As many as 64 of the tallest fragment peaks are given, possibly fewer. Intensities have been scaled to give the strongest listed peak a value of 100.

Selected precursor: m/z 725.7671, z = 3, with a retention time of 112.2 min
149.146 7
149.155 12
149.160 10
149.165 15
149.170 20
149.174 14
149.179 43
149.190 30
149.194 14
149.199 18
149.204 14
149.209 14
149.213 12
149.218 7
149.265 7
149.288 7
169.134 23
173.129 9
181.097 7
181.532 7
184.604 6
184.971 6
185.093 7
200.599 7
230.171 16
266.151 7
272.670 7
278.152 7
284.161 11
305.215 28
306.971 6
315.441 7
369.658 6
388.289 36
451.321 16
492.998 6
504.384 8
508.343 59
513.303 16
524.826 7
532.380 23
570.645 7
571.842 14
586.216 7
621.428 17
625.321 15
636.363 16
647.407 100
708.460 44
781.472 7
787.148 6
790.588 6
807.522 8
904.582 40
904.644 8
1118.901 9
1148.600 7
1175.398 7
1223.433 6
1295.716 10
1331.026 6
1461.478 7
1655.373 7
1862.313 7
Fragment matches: internal-PVS-H2O (266.151); internal-PVS (284.161); cleaved tag (305.215); y1 (451.321); a2 (504.384); y2 (508.343); b7-H2O(2+) (513.303); b2 (532.380); b8(2+) (571.842); y3 (621.428); internal-PPTTVE (625.321); b9(2+) (636.363); b3 (647.407); y4 (708.460); y5 (807.522); y6 (904.582)
Potential peptides: {"K[TMTpro]VDPPTTVEPVSLGK[TMTpro]": 0.90, "[TMTpro]-KVDPPTTVEPVSLGK[TMTpro]": 0.05}
Same sequence; the site is what is uncertain.
Calculated mass: 2174.2808 Da
Precursor error: -0.6 ppm
Explained intensity: 44%
Protein: G protein-regulated inducer of neurite outgrowth 1 (Gprin1, Q3UNH4)
Position in protein: 601-615
Residues the ladder does not order: K1-V2, P4-V8

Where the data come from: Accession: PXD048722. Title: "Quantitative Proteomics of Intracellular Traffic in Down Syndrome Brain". Sample species: Mus musculus. Digestion enzyme: trypsin. MS/MS acquired on Orbitrap Fusion.